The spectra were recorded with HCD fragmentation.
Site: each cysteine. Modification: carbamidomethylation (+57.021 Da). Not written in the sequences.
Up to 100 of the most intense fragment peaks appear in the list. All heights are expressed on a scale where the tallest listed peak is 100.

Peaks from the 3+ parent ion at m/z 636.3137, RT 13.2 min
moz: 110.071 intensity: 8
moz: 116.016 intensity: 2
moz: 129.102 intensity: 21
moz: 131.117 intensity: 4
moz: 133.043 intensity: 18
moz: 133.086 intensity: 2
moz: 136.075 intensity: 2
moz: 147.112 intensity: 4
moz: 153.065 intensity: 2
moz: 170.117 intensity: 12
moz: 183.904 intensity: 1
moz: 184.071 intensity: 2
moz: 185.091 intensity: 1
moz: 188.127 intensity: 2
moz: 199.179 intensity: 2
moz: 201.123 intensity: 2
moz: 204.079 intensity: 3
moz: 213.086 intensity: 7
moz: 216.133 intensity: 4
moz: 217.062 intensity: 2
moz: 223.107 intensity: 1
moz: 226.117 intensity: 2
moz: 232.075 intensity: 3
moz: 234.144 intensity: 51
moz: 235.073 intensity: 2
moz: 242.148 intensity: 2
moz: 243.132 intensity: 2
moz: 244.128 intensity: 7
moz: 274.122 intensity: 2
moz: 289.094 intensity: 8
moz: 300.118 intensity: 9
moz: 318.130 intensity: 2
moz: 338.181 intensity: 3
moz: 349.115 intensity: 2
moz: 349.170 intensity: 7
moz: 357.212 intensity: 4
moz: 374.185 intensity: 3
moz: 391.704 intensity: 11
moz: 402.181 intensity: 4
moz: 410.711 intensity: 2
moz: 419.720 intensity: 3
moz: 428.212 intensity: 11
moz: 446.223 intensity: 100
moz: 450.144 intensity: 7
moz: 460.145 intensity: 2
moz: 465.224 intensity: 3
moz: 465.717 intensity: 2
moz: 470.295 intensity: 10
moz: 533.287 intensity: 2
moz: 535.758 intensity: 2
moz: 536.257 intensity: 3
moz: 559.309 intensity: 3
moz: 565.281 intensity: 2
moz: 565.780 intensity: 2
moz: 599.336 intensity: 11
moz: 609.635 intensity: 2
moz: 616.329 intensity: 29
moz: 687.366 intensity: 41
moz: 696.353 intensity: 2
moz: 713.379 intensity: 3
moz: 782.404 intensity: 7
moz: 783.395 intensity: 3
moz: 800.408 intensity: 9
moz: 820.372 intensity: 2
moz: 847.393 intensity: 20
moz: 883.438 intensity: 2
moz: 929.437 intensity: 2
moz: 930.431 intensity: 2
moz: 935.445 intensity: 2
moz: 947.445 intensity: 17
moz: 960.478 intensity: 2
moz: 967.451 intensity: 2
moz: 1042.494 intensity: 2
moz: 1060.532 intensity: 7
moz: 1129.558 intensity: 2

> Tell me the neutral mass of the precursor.
1905.919 Da; that is (m/z − 1.00728) times 3.

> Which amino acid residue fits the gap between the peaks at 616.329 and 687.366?
Delta = 71.037; match: alanine (A) (residue mass 71.037).

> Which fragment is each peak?
| m/z | ion |
|---|---|
| 147.11 | y1 +K |
| 234.14 | y2 +S |
| 349.17 | y3 +D |
| 446.22 | y4 +P |
| 559.31 | y5 +I |
| 616.33 | y6 +G |
| 687.37 | y7 +A |
| 847.39 | y8 +C |
| 960.48 | y9 +L |
| 244.13 | b2 +KD |
| 357.21 | b3 +L |
| 470.30 | b4 +L |
| 599.34 | b5 +E |
| 713.38 | b6 +N |
| 800.41 | b7 +S |
| 947.45 | b8 +M(ox) |
| 1060.53 | b9 +L |
| 129.10 | y1-H2O |
| 428.21 | y4-H2O |
| 226.12 | b2-H2O |
| 696.35 | b6-NH3 |
| 782.40 | b7-H2O |
| 391.70 | b7-H2O^2 |
| 929.44 | b8-H2O |
| 465.22 | b8-H2O^2 |
| 465.72 | b8-NH3^2 |
| 216.13 | a2 |
| 185.09 | internal-PD-CO |
| 204.08 | internal-CA-CO |
| 213.09 | internal-PD |
| 217.06 | internal-SM(ox)-H2O |
| 232.08 | internal-CA |
| 235.07 | internal-SM(ox) |
| 242.15 | internal-AGI |
| 243.13 | internal-LE |
| 274.12 | internal-LC |
| 289.09 | internal-CAG |
| 300.12 | internal-PDS |
| 349.12 | internal-NSM(ox) |
| 402.18 | internal-LCAG |
| 133.04 | imm C(cam) |

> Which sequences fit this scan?
KDLLENSM(ox)LCAGIPDSK (high, 99%)

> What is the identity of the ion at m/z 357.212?
m/z 357.212 is assigned as b3, that is, the first 3 residues (KDL), charge 1+.

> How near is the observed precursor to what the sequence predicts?
Using the theoretical m/z of 636.3131, one obtains an error of +0.9 ppm.

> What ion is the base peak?
m/z 446.223 is due to y4, that is, the last 4 residues (PDSK), charge 1+.

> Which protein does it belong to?
Kallikrein-7 (KLK7, P49862), residues 181 to 197.